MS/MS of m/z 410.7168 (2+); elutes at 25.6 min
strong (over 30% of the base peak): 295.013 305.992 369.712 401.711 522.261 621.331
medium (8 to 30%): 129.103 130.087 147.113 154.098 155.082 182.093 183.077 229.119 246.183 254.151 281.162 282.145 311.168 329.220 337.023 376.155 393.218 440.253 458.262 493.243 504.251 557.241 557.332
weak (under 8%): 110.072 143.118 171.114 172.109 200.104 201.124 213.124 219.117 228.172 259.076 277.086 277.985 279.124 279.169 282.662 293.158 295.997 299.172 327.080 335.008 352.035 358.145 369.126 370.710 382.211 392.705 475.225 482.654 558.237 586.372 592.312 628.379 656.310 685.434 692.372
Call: QAVEM(ox)VK (confidence 0.99)
Elemental formula: C34H61N9O12S | Theoretical neutral mass: 819.4160 Da | Error: +3.7 ppm | Intensity explained: 55% | Bonds covered: 6 of 6 | Protein's organism: Homo sapiens
Annotation:
mz,ion
129.103,y(1)-H2O
130.087,y(1)-NH3
143.118,int(AV-CO)
147.113,y(1)
171.114,int(AV)
172.109,a(2)
182.093,b(2)-H2O
183.077,b(2)-NH3
200.104,b(2)
201.124,int(VE-CO)
228.172,y(2)-H2O
229.119,int(VE)
246.183,y(2)
259.076,int(EM(ox)-H2O)
277.086,int(EM(ox))
279.169,y(5)-CH4SO++
281.162,b(3)-H2O
282.145,b(3)-NH3
299.172,b(3)
311.168,y(5)++
329.220,y(3)-CH4SO
358.145,int(VEM(ox)-H2O)
376.155,int(VEM(ox))
393.218,y(3)
401.711,precursor-H2O++
458.262,y(4)-CH4SO
475.225,int(VEM(ox)V)
504.251,y(4)-H2O
522.261,y(4)
557.241,b(5)-H2O
557.332,y(5)-CH4SO
621.331,y(5)
656.310,b(6)-H2O
692.372,y(6)

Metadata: The sample was taken from Homo sapiens. Proteolytic enzyme: trypsin. MS2 fragmentation method: HCD.